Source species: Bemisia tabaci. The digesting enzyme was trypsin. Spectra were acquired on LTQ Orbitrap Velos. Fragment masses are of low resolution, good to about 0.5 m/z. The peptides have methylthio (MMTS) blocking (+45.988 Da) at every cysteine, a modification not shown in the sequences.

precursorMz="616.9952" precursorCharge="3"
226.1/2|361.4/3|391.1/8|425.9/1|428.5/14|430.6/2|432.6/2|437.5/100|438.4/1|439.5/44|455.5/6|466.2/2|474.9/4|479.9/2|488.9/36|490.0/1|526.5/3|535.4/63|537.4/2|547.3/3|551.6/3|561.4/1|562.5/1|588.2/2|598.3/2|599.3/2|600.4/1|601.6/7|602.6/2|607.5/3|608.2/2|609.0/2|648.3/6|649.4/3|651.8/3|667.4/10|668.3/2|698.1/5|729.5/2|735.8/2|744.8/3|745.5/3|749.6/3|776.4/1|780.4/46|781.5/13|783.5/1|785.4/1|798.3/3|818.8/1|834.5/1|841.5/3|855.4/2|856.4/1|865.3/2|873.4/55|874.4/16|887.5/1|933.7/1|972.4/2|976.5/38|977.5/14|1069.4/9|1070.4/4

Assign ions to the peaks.
y7(2+) (437.5), y9(2+) (535.4), y7 (873.4), b7 (780.4), b8(2+) (439.5), b9 (976.5), b9(2+) (488.9), y7 M+1 (874.4), b9 M+1 (977.5), b7 M+1 (781.5), b6 (667.4), y9 (1069.4), b11(2+) (601.6), y5 (648.3), y12(2+) (698.1), y9 M+1 (1070.4), b12(2+) (651.8), y4 (547.3), b13(2+) (744.8), y7-18 (855.4), b10(2+) (537.4), b6 M+1 (668.3), y7-18 M+1 (856.4)

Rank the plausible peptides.
- RGLQPDIPVPQTWGER (99%)

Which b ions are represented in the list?
b6, b7, b8, b9, b10, b11, b12 and b13.

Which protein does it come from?
Flightin (BEMITA_LOCUS2896, A0A9P0A3G7), residues 97 to 112.